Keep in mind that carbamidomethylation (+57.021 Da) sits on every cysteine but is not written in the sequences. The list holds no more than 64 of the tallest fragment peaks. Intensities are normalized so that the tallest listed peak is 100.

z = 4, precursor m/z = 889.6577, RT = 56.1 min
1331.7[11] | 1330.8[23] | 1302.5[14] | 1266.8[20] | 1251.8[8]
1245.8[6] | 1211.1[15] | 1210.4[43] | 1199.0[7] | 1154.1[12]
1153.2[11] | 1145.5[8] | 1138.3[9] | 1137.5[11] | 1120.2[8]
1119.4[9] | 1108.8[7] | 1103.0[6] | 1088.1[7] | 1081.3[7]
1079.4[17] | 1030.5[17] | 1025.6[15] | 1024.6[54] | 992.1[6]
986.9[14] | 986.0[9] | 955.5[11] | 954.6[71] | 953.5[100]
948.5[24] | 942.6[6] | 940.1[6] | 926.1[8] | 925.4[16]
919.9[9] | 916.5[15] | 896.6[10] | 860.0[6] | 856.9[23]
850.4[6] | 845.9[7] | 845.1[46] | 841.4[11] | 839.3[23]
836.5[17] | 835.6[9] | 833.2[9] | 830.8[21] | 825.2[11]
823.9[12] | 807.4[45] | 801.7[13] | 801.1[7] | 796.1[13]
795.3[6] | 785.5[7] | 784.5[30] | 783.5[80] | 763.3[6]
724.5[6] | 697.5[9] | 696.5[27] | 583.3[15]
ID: LSNDM(+15.99)M(+15.99)GSYAEMKFDHTNSLNIAGLSLDFSSK
Match confidence: very low
Competing matches: LSNDMM(+15.99)GSYAEM(+15.99)KFDHTNSLNIAGLSLDFSSK [very low]; LSNDM(+15.99)MGSYAEM(+15.99)KFDHTNSLNIAGLSLDFSSK [very low]
These differ only in where the modification sits.
Protein: Apolipoprotein B-100 (APOB, P04114)
Location: 1738-1769
Species: Homo sapiens
Peaks accounted for for the leading candidate: 583.3 y5; 763.3 b7-H2O; 783.5 y7; 784.5 y7 isotope; 807.4 b21+++; 845.1 b22+++; 850.4 b8-H2O; 896.6 y8; 926.1 y25+++; 953.5 y9; 954.6 y9 isotope; 1024.6 y10; 1025.6 y10 isotope; 1137.5 y11 or b31+++; 1153.2 b20++; 1210.4 b21++; 1251.8 y12; 1266.8 b22++; 1330.8 b24++

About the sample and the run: The sample under study is from Homo sapiens. The study identifies human serum proteins that bind the snake-derived antimicrobial peptide Ctn[15-34], to understand its serum stability. Serum proteins were captured by affinity purification using a biotinylated Ahx-Ctn[15-34] bait, compared with control pull-downs, in triplicate. enzyme=trypsin. The measurements used LTQ Orbitrap Velos as the mass spectrometer and CID for fragmentation. Expect fragment mass errors of up to 0.5 m/z.